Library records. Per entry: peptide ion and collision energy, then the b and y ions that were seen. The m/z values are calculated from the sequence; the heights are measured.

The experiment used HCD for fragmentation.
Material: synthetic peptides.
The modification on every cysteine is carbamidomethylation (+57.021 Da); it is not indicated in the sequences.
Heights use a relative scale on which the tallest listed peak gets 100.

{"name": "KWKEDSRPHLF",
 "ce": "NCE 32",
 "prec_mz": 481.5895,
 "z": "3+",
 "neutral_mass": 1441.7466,
 "peakList": [[582.799, 100, "b9 2+"], [166.086, 89, "y1"], [378.711, 51, "y6 2+"], [564.793, 36, "y9 2+"], [1000.485, 31, "y8"], [687.346, 27, "b5"], [279.170, 22, "y2"], [657.833, 22, "y10 2+"], [315.182, 16, "b2"], [756.415, 16, "y6"], [639.341, 13, "b10 2+"], [871.442, 13, "y7"], [1128.580, 7, "y9"], [513.282, 4, "y4"], [514.270, 4, "b8 2+"]]}

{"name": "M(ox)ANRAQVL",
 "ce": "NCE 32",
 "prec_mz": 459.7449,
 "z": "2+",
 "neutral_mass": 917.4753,
 "peakList": [[688.320, 100, "b6"], [132.102, 33, "y1"], [344.663, 27, "b6 2+"], [560.261, 27, "b5"], [700.410, 21, "y6"], [231.170, 17, "y2"], [787.388, 16, "b7"], [771.447, 14, "y7"], [489.224, 8, "b4"], [219.080, 7, "b2"], [280.634, 7, "b5 2+"], [245.116, 6, "b4 2+"], [586.367, 5, "y5"], [333.123, 2, "b3"]]}

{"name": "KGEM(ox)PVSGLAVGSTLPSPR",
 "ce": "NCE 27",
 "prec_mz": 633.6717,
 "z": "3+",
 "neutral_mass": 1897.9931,
 "peakList": [[456.257, 100, "y4"], [814.442, 74, "y8"], [986.498, 63, "b10"], [493.752, 41, "b10 2+"], [915.460, 27, "b9"], [757.420, 24, "y7"], [457.259, 22, "y9 2+"], [458.234, 20, "b9 2+"], [571.797, 20, "b12 2+"], [569.341, 19, "y5"], [802.376, 19, "b8"], [543.287, 18, "b11 2+"], [670.388, 17, "y6"], [913.510, 15, "y9"], [1085.566, 7, "b11"], [658.323, 5, "b6"], [984.547, 5, "y10"], [228.632, 3, "y4 2+"], [272.172, 3, "y2"], [359.204, 3, "y3"], [401.692, 3, "b8 2+"], [462.202, 3, "b4"], [615.313, 3, "b13 2+"], [745.355, 3, "b7"], [1142.587, 3, "b12"], [285.174, 1, "y5 2+"], [492.777, 1, "y10 2+"], [665.837, 1, "b14 2+"]]}